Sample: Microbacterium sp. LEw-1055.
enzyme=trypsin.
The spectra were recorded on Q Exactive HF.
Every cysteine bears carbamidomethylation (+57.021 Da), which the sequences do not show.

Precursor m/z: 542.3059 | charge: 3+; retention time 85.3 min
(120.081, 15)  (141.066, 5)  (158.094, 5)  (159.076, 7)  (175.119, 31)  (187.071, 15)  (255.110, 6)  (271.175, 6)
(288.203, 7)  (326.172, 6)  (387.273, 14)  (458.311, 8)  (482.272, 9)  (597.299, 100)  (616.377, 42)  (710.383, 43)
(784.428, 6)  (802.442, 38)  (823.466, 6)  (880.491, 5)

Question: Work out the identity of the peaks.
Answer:
175.119 y1
288.203 y2
387.273 y3
458.311 y4
616.377 y6
802.442 y8
482.272 b4
597.299 b5
710.383 b6
823.466 b7
880.491 b8
158.094 y1-NH3
271.175 y2-NH3
784.428 y8-H2O
255.110 b2-NH3
141.066 internal GT-H2O
159.076 internal GT
187.071 internal GE
326.172 internal PLD

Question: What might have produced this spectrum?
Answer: DRPLDILGEGTAVIR (prob. 0.99)

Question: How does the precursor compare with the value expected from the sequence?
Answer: The expected m/z is 542.3054, making the error +0.9 ppm.

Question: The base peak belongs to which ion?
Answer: The m/z 597.299 peak is b5, meaning the first 5 residues (DRPLD), charge 1+.